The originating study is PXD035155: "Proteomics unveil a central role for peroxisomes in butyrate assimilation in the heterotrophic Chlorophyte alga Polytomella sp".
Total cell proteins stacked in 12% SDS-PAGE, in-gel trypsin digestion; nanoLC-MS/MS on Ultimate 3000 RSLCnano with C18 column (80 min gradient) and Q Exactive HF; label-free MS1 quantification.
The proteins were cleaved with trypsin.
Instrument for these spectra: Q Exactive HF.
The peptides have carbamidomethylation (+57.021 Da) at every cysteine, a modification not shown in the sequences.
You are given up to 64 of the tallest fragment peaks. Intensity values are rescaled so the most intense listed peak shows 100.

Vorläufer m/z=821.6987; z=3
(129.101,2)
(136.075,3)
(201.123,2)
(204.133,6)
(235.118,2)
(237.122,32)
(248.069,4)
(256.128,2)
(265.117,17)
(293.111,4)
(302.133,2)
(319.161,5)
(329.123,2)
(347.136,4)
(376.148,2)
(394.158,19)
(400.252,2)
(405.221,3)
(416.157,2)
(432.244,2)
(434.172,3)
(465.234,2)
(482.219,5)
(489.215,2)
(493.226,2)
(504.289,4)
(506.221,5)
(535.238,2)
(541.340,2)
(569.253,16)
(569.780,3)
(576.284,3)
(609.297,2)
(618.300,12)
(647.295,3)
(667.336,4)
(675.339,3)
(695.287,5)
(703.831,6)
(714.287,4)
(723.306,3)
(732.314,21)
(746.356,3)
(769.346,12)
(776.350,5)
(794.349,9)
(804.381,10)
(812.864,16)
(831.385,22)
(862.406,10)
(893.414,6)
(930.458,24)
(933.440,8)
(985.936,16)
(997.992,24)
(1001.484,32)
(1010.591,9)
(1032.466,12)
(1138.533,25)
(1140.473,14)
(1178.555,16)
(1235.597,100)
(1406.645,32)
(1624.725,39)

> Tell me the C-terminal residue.
The residue is lysine (K).

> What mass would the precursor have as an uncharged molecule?
It is 2462.074 Da, since (m/z − 1.00728) × 3 gives that value.

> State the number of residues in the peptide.
Number of residues: 22.

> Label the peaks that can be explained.
ion	m/z
y(2) +GK	204.133
y(3) +D	319.161
y(4) +Y	482.219
y(5) +S	569.253
y(6) +Y	732.314
y(7) +V	831.385
y(8) +V	930.458
y(9) +A	1001.484
y(10) +H	1138.533
y(10)++	569.780
y(11) +P	1235.597
y(11)++	618.300
y(13) +GN	1406.645
y(13)++	703.831
y(14)++ +M	769.346
y(15) +S	1624.725
y(15)++	812.864
y(16)++ +V	862.406
y(18)++ +SC	985.936
b(2) +TY	265.117
b(3) +E	394.158
b(4) +V	493.226
y(1)-H2O	129.101
y(3)-NH3	302.133
y(11)-H2O++	609.297
b(3)-H2O	376.148
a(2)	237.122
a(4)	465.234
internal PH	235.118
internal SC	248.069
internal YE	293.111
internal VSC-H2O	329.123
internal VSC	347.136
internal PHAV	405.221
internal PHAVV	504.289
Imm-Y	136.075

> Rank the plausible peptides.
1) TYEVSCVSMGNPHAVVYSYDGK	very strong

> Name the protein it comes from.
diaminopimelate epimerase (PPAR00522_LOCUS17895, A0A7S0VFM3, Polytomella parva), residues 178 to 199.